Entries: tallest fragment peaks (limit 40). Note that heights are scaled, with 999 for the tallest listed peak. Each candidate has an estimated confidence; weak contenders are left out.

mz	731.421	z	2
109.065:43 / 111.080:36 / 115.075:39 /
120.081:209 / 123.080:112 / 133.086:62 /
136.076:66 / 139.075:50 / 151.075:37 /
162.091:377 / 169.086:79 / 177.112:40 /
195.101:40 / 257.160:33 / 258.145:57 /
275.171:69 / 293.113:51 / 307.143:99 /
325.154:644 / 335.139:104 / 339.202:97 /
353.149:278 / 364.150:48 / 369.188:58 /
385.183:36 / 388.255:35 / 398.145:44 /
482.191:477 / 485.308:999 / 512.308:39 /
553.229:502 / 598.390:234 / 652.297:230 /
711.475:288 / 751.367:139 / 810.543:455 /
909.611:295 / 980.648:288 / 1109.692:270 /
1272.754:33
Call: (ac)-FYEAVVLLPLQK
Confidence: highly likely
Alternative assignments: -
Mods: acetylation on the N-terminus; Formula: C72H112N14O18; Calculated mass: 1460.8279 Da; Explained intensity: 89%; Backbone bonds with an ion: 10 of 11; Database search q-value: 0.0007
Peak labels:
120.081  imm. F
136.076  imm. Y
162.091  a1
257.160  y2-H2O
258.145  y2-NH3
275.171  y2
293.113  internal YE
325.154  a2
335.139  b2-H2O
339.202  internal PLQ
353.149  b2
364.150  internal YEA
388.255  y3
482.191  b3
485.308  y4
553.229  b4
598.390  y5
652.297  b5
711.475  y6
751.367  b6
810.543  y7
909.611  y8
980.648  y9
1109.692  y10
1272.754  y11

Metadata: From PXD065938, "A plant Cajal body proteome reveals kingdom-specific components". Sample organism: Nicotiana benthamiana. Sample conditions: material: leaf nuclear fractions and isolated Cajal bodies; extract: fluorescence-activated sorted nuclei and particles, crosslink reversed; method: label-free, Orbitrap Exploris 480, top20 HCD; pooled peak list. Digested with trypsin. Fragment peaks have been charge-reduced to 1+ wherever their charge could be determined.